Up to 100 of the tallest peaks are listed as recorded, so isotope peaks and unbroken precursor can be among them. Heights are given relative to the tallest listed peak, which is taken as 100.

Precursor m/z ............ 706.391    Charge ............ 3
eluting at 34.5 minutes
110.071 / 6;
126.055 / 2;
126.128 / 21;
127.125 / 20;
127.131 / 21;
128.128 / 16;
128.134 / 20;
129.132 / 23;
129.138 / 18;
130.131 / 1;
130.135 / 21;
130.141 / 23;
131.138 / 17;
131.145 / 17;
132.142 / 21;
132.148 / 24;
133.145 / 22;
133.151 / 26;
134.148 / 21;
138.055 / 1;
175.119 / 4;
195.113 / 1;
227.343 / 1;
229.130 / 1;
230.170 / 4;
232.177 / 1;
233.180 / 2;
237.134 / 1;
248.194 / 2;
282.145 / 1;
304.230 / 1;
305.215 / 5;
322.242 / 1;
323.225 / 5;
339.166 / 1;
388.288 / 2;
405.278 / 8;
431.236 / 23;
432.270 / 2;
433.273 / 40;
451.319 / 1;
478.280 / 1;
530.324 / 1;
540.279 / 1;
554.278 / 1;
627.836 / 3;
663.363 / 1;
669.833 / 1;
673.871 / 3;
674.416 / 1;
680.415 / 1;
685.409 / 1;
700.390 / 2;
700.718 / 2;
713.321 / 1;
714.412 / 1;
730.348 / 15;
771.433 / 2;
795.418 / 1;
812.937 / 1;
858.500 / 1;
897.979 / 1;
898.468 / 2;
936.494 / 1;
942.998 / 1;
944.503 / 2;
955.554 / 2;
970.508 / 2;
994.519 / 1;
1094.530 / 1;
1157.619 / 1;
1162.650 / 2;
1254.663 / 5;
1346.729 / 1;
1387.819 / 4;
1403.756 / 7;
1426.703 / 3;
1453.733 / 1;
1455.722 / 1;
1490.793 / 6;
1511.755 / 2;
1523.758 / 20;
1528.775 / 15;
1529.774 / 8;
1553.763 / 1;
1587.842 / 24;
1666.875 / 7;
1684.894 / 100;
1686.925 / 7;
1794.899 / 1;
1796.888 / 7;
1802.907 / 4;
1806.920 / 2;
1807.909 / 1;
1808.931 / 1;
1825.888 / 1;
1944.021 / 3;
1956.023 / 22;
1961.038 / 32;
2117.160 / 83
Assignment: [+304.2071]-QPPSGPSK[+304.2071]PSDGQAR 0.99
Mods: a TMTpro tag on the N-terminus and a TMTpro tag on K8
Calculated monoisotopic mass: 2116.1522 Da
Source protein: Leiomodin-1 (Lmod1, A0A0G2K0D3)
Protein positions: 289-303
Observed mass: 2116.151 Da
Residues the ladder does not order: P6-S7, P9-D11, G12-A14
Fragment annotation:
reporter: 126.128
reporter: 127.125
reporter: 127.131
reporter: 128.128
reporter: 128.134
reporter: 129.132
reporter: 129.138
reporter: 130.131
reporter: 130.135
reporter: 130.141
reporter: 131.138
reporter: 131.145
reporter: 132.142
reporter: 132.148
reporter: 133.145
reporter: 133.151
reporter: 134.148
y1: 175.119
int(PP): 195.113
y2-NH3: 229.130
int(PPS): 282.145
intact tag: 305.215
int(PPSG): 339.166
a1: 405.278
y4: 431.236
b1: 433.273
b2: 530.324
y10++: 673.871
int(GPSK[+304.2071]): 674.416
b8-H2O++: 685.409
precursor-H2O+++: 700.390
precursor-H2O+++ isotope: 700.718
y7-NH3: 713.321
b4: 714.412
y7: 730.348
b5: 771.433
int(PSGPSK[+304.2071]): 858.500
y8: 1162.650
y10: 1346.729
b8: 1387.819
y11: 1403.756
y12: 1490.793
y13: 1587.842
y14-H2O: 1666.875
y14: 1684.894
b11: 1686.925
precursor: 2117.160

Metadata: The sample was taken from Rattus norvegicus. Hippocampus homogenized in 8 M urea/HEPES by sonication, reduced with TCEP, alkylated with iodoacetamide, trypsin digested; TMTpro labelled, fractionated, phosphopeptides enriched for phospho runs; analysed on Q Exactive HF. The sample: material: hippocampus; time: young adult (8 weeks old at start); tmt mix: ethanol gavage and water gavage rats; fraction: 3. The digestion used trypsin. Note that the instrument was Q Exactive HF.